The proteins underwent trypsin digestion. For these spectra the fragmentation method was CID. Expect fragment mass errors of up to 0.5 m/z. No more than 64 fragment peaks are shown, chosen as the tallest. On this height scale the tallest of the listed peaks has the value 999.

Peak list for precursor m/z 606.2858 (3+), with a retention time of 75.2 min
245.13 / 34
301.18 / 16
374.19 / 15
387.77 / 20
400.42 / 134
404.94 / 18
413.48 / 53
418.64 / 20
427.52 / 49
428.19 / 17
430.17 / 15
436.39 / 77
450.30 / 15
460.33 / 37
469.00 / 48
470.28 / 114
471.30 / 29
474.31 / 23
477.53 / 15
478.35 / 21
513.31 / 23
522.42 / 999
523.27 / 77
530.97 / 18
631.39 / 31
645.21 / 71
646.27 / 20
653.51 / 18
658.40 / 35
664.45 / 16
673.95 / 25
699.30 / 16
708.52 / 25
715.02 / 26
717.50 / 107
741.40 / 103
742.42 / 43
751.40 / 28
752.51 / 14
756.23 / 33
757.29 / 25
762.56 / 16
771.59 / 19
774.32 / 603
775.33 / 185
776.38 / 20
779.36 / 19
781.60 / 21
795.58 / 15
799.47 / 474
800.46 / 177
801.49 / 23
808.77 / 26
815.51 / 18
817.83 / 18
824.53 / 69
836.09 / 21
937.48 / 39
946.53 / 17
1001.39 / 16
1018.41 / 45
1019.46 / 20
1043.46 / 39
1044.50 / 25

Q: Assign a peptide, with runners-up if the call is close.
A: HYETNEPM[Oxidation]PAELIEK
Certainty: 99%

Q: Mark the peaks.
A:
y7++ 400.42
b7++ 436.39
y9++ 522.42
y5+ 631.39
b5+ 645.21
b5+ isotope 646.27
b11++ 658.40
b12++ 715.02
b6-H2O+ 756.23
b6+ 774.32
b6+ isotope 775.33
y7+ 799.47
y7+ isotope 800.46
b14++ 836.09
y8+ 946.53
b8+ 1018.41
b8+ isotope 1019.46
y9+ 1043.46
y9+ isotope 1044.50

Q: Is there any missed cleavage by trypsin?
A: None were missed.

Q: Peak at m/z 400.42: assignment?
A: For m/z 400.42, the assignment is y7++: the last 7 residues (PAELIEK), charge 2+.